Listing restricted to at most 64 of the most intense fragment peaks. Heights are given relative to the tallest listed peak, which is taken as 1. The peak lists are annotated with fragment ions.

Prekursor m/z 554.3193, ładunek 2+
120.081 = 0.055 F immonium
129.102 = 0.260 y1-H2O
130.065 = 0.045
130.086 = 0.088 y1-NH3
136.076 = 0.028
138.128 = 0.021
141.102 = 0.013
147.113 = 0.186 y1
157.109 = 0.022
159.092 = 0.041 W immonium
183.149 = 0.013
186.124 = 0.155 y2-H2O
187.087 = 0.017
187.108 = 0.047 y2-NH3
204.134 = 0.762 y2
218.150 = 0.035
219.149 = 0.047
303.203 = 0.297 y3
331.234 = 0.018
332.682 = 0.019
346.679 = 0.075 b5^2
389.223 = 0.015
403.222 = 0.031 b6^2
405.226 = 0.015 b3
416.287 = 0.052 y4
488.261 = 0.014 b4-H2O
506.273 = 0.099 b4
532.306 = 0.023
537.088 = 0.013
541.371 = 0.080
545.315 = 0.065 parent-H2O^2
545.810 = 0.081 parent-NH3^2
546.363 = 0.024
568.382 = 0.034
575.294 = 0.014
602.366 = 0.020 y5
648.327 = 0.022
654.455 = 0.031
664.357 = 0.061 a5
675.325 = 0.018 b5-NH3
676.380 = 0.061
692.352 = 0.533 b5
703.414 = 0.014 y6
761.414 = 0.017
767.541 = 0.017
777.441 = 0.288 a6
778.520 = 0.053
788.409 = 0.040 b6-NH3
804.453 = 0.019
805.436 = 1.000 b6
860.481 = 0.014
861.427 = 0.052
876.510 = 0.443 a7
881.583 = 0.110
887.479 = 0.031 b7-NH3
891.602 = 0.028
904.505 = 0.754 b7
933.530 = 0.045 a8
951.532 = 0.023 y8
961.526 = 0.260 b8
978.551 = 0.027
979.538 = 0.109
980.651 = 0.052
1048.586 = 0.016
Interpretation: RTFTWLVGK
Probability: 0.99
Modifications: none
Chemical formula: C53H82N14O12
Monoisotopic mass: 1106.6237 Da
Mass error: +0.3 ppm
Intensity explained: 84%
Bond coverage: 7 of 8
Protein: Unconventional myosin-Ic (MYO1C, O00159)

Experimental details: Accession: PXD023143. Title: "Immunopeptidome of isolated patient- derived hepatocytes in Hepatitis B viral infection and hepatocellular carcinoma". Sampled organism(s): Homo sapiens. Recorded for this sample: extract: HLA-I bound peptides (immunoprecipitation). Protease treatment was omitted before the peptides were measured. Fragmentation: HCD; instrument: Orbitrap Fusion Lumos.